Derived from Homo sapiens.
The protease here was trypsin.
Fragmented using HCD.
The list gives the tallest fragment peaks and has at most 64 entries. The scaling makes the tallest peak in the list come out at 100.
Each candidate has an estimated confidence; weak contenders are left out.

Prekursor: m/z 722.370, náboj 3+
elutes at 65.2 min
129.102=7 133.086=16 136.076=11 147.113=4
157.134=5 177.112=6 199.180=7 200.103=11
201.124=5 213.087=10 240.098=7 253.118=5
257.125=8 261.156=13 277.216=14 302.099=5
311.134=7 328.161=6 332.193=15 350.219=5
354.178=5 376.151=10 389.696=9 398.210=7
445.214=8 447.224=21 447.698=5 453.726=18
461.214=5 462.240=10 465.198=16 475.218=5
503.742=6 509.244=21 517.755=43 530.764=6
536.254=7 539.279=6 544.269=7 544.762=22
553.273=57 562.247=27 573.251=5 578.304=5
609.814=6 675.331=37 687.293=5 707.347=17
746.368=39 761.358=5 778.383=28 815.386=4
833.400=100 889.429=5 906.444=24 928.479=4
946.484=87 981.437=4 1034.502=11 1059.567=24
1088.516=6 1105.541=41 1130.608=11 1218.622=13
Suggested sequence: LVHNNEAQQAIISALDDANK via the M+1 peak (confidence 0.90)
Chemical formula: C91H150N28O33; Calculated monoisotopic mass: 2163.0920 Da; Explained intensity: 81%; Backbone bonds with an ion: 16 of 19; Observed mass: 2164.088 Da (M+1 peak); Order not fixed by the main ion series: L1-H3
Annotation: 833.400 y8, 946.484 y9, 553.273 b10 2+, 517.755 b9 2+, 1105.541 b10, 746.368 y7, 675.331 y6, 778.383 b7, 562.247 y5, 1059.567 y10, 906.444 b8, 544.762 b10-NH3 2+, 447.224 y4, 509.244 b9-NH3 2+, 453.726 b8 2+, 707.347 b6, 332.193 y3, 261.156 y2, 1218.622 b11, 200.103 int. AQ, 1130.608 y11, 1034.502 b9, 389.696 b7 2+, 257.125 int. QQ, 445.214 b8-NH3 2+, 129.102 y1-H2O, 544.269 b10-H2O 2+, 609.814 b11 2+, 1088.516 b10-NH3, 328.161 int. AQQ, 201.124 int. IS, 761.358 b7-NH3, 354.178 b6 2+, 578.304 b5, 350.219 b3, 302.099 int. DDA, 815.386 y8-H2O, 147.113 y1, 928.479 y9-H2O